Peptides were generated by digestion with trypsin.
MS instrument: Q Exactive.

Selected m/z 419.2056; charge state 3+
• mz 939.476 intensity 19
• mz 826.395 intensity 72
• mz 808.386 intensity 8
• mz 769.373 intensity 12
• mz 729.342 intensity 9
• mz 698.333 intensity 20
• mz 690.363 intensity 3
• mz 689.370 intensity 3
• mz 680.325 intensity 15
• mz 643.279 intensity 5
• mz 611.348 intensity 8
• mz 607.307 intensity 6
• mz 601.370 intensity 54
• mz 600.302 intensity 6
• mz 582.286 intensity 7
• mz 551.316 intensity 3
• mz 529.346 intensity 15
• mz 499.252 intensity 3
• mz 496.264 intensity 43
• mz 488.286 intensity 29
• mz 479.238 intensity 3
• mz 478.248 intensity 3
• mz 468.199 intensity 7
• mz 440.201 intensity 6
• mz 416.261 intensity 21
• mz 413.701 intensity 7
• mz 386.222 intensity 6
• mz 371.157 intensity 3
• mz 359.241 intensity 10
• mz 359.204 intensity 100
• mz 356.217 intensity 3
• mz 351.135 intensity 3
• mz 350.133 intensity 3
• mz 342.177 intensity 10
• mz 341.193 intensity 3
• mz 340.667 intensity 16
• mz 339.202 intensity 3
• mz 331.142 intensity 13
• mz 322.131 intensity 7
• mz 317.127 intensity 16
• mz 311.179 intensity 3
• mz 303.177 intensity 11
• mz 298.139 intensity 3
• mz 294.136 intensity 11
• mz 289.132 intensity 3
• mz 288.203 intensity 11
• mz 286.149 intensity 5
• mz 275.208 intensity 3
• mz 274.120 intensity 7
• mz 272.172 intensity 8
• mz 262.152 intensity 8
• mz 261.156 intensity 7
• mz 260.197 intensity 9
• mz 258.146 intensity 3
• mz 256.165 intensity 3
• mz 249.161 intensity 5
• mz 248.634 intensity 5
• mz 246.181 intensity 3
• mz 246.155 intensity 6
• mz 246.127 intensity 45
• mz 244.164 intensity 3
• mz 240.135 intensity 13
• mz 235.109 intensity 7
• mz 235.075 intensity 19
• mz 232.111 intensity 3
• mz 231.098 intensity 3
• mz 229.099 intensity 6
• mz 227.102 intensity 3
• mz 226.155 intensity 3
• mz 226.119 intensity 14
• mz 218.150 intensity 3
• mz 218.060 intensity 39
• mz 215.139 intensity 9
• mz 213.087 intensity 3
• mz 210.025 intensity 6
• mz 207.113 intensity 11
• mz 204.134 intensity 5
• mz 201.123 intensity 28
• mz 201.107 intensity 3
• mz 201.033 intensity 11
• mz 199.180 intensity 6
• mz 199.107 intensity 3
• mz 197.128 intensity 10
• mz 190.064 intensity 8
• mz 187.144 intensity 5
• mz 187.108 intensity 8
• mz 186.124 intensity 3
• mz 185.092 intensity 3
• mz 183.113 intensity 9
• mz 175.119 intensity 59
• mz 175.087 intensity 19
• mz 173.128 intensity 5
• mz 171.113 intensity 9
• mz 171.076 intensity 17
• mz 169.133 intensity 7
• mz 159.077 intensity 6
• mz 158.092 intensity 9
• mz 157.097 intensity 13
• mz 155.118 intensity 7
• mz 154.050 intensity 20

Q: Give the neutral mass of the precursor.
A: Mass (neutral) 1254.595 Da, computed as (m/z − 1.00728) × 3.

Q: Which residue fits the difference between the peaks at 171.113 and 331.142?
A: It works out to 160.029, which fits cysteine (C) with carbamidomethylation (residue mass 160.031).

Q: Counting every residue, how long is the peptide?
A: Length: 11 residues.

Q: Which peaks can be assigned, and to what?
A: 175.119 (y1), 262.152 (y2), 359.204 (y3), 496.264 (y4), 248.634 (y4²⁺), 769.373 (y6), 826.395 (y7), 413.701 (y7²⁺), 171.113 (b2), 331.142 (b3), 158.092 (y1-NH3), 341.193 (y3-H2O), 342.177 (y3-NH3), 478.248 (y4-H2O), 479.238 (y4-NH3), 808.386 (y7-H2O), 440.201 (b8-H2O²⁺), 317.127 (internal-C(cam)VG), 468.199 (internal-GSWH)

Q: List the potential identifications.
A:
1. VAC(cam)VGSWHPSR, 0.99

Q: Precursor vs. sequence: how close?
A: Calculated m/z 419.2049 implies an error of +1.7 ppm.

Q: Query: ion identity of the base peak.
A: Identity of m/z 359.204: y3 - the last 3 residues (PSR), charge 1+.